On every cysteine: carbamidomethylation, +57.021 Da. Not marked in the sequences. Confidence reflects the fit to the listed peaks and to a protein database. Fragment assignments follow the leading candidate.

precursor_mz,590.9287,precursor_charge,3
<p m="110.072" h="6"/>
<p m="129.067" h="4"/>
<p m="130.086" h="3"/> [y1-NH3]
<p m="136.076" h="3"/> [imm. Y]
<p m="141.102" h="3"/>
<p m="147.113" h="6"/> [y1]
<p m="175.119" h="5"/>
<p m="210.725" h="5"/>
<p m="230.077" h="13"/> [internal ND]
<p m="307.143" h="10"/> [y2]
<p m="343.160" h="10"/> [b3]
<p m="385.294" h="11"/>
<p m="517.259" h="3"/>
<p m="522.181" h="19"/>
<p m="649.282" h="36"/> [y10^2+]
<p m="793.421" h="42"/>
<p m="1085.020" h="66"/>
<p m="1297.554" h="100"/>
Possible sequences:
  INDMPDDEKDKYCK, probability 90%
Modified residues: only the fixed ones; Elemental formula: C73H115N19O28S2; Precursor error: +2.4 ppm; Matched intensity: 24%; Bonds covered: 4 of 13; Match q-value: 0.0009; Measured neutral mass: 1769.764 Da; Residues whose order the peaks leave open: I1-D3, P5-Y12

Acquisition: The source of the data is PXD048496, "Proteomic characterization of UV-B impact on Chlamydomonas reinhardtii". The specimen is from Chlamydomonas reinhardtii. Cells disrupted with glass beads; membrane-enriched pellet solubilized in SDS/Laemmli, stacked in NuPAGE gel, in-gel trypsin digestion; nanoLC-MS/MS on a C18 column with 120-min gradient, Q Exactive HF, label-free. Proteolysis was carried out with trypsin. Source instrument: Q Exactive HF.